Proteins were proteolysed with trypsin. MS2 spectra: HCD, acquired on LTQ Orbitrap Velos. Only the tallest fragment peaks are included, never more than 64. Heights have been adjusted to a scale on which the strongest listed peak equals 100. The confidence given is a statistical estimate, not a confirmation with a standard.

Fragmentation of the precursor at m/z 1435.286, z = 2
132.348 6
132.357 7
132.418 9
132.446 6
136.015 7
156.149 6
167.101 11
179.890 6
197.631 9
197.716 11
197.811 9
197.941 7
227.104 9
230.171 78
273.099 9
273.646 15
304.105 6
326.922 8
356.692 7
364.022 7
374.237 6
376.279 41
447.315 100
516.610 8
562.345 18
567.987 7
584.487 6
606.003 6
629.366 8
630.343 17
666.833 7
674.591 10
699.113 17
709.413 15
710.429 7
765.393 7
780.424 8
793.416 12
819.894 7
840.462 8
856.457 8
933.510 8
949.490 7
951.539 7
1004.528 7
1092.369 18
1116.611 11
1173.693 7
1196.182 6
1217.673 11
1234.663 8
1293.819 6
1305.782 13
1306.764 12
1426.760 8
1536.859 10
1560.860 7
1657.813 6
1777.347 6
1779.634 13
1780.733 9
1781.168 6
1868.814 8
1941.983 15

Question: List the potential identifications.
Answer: [TMT6plex]-GSQQYRALTVPELTQQMFDAK[TMT6plex] (very strong, 99%)

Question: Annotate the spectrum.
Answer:
tag ion 230.171
y1 376.279
y2 447.315
y3 562.345
b4 630.343
y4 709.413
b12(2+) 780.424
b5 793.416
y5 840.462
b6 949.490
b15(2+) 951.539
b8-17 1116.611
b9-17 1217.673
b9 1234.663
prec-17(2+) 1426.760

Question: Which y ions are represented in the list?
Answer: y1, y2, y3, y4 and y5.

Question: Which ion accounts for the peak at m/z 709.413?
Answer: The peak at m/z 709.413 belongs to y4, i.e. the last 4 residues (FDAK), charge 1+.

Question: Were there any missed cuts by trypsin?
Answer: Missed after R6; count 1.